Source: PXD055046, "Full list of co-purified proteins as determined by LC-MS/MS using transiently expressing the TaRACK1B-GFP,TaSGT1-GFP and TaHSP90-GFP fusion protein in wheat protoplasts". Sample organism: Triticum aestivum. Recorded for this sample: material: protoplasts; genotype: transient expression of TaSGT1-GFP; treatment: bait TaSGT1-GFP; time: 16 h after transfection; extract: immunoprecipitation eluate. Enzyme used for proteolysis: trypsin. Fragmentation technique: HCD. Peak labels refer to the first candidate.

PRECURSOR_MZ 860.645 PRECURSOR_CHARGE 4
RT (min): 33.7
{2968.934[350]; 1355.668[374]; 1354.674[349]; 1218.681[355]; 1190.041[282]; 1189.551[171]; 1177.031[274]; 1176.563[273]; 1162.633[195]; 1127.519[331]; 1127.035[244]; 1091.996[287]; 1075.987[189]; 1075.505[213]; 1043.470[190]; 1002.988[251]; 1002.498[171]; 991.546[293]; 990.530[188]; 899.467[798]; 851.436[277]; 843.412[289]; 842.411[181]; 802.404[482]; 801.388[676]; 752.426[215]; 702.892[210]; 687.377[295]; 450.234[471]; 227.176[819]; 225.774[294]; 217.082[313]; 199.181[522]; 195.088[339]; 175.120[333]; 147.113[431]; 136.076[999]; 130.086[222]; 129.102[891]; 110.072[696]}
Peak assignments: 110.072: immonium H | 129.102: y1-H2O | 130.086: y1-NH3 | 136.076: immonium Y | 147.113: y1 | 450.234: y8^2+ | 687.377: y6 | 802.404: y7 | 899.467: y8 | 1189.551: b20^2+
Hits:
1. MAYGHNEQDM(ox)VLLHHEVEVEYPDGRPTEK [40%]
2. M(ox)AYGHNEQDMVLLHHEVEVEYPDGRPTEK [15%]
The fragments leave the site open.
Neutral mass: 3438.551 Da